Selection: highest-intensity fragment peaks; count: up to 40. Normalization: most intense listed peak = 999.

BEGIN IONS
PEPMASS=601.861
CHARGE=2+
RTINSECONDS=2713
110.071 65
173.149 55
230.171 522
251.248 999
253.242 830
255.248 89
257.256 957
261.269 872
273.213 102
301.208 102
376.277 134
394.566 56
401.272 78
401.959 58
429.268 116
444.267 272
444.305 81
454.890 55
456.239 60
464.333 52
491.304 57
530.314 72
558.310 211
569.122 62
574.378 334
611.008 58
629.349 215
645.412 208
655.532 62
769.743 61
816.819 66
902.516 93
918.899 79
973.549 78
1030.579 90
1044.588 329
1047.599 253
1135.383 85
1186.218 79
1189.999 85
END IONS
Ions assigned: 376.277 = y1+; 574.378 = y3+; 645.412 = y4+; 902.516 = y6+; 301.208 = b1+; 429.268 = b2+; 558.310 = b3+; 629.349 = b4+; 273.213 = a1+; 401.272 = a2+; 530.314 = a3+; 230.171 = cleaved tag
Rank 1: [TMT6plex]-AQEAPTK[TMT6plex]
Reliability: fairly confident, 95%
Mods: a TMT 6/10/11-plex tag on the N-terminus and a TMT 6/10/11-plex tag on K7 | Chemical formula: C47[13C]8H93N11[15N]2O16 | Explained intensity: 27% | Cleavages seen: 5 of 6 | Protein match: Nucleoside-diphosphate kinase (MGAL_10B068071, A0A8B6C6M3) | Protein positions: 314-320 | Protein's organism: Mytilus galloprovincialis | Neutral mass: 1201.707 Da

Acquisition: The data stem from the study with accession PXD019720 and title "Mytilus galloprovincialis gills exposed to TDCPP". Origin (species): Mytilus galloprovincialis. The proteins underwent trypsin digestion. Spectra were acquired on LTQ Orbitrap Elite.